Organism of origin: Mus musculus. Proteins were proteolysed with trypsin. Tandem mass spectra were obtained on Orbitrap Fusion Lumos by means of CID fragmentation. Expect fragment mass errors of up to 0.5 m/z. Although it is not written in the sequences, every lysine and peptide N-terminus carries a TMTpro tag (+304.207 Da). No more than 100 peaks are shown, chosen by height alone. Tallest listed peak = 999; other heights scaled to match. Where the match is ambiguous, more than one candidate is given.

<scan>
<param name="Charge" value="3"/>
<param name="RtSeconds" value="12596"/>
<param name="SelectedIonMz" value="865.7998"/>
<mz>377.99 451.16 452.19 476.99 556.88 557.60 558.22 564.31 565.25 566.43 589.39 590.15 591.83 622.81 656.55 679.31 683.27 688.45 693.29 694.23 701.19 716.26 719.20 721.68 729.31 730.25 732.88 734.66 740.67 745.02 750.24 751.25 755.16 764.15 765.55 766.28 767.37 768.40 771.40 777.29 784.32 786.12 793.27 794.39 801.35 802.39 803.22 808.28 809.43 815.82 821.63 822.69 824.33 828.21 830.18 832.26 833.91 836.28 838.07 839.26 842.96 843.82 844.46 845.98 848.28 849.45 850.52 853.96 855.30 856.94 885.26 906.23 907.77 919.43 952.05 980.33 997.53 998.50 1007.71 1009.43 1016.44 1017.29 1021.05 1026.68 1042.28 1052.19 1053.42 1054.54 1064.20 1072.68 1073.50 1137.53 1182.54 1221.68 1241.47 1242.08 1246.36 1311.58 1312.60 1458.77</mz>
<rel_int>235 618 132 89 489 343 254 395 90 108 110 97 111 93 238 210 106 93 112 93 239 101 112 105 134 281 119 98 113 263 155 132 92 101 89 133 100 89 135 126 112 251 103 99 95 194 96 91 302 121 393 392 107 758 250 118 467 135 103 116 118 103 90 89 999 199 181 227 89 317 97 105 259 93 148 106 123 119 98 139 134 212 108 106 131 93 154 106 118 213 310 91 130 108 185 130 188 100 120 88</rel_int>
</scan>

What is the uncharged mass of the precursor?
From (m/z − 1.00728) × 3 we get 2594.378 Da.

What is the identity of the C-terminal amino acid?
Lysine (K)

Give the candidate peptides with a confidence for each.
LFLDFLEEFQGSDGEIK (almost certain)

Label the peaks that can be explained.
y1 = 451.16, y1 13C = 452.19, y2 = 564.31, b8^2 = 656.55, y3 = 693.29, y12^2 = 828.21, b12-H2O^2 = 856.94, b14^2 = 952.05, y7 = 1009.43, b15^2 or y15^2 = 1016.44, b16^2 = 1073.50, y8 = 1137.53, b7 = 1182.54, b8 = 1311.58, b9 = 1458.77

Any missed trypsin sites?
None present.

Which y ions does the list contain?
y1, y2, y3, y7, y8 and y12.

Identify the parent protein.
DNA replication licensing factor MCM6 (Mcm6, P97311), residues 29 to 45.

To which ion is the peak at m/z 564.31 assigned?
The signal at m/z 564.31 is annotated y2: the last 2 residues (IK), charge 1+.